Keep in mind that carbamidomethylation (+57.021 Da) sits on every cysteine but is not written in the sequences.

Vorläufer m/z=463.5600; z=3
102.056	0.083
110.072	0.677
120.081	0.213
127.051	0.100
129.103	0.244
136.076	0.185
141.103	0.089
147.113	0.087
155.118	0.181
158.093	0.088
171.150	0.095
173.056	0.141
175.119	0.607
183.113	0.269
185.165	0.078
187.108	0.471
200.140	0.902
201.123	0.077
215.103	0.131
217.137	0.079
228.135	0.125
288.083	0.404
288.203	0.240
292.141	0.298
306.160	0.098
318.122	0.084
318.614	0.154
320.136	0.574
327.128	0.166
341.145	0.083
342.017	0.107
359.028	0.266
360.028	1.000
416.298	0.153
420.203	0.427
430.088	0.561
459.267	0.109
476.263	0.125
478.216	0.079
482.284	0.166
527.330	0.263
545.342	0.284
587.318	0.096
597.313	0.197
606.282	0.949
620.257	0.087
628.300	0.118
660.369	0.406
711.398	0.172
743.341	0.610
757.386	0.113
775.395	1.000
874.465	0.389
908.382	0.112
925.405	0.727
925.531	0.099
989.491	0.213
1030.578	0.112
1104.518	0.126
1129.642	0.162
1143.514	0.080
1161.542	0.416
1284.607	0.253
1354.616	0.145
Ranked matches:
1. NLGDDVDDEKLR	99%
Error: +0.2 ppm; Bond coverage: 10 of 11; From protein: Polyadenylate-binding protein (SMACR_03445, A0A8S8ZXM2); Protein positions: 351-362; Precursor neutral mass: 1387.658 Da; Residues whose order the peaks leave open: N1-L2
Ion assignments:
102.056: immonium E
158.093: y1-NH3+
175.119: y1+
200.140: a2+
228.135: b2+
288.083: internal GDD
288.203: y2+
416.298: y3+
527.330: y4-H2O+
545.342: y4+
660.369: y5+
757.386: y6-H2O+
775.395: y6+
874.465: y7+
989.491: y8+
1104.518: y9+
1161.542: y10+

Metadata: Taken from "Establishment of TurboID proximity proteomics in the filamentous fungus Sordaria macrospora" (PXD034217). Sample: Sordaria macrospora. Sample conditions: material: mycelium; medium: Sordaria Westergaard's medium with 50 nM biotin and 40 mg/L arginine; time: 4 days growth; treatment: biotin boost 10 µM, 30 min; extract: biotin affinity purification (Strep-Tactin). Enzyme: trypsin. The instrument in this experiment was Q Exactive HF. Multiply charged fragments may be listed at their singly charged m/z, since the data were charge-deconvoluted.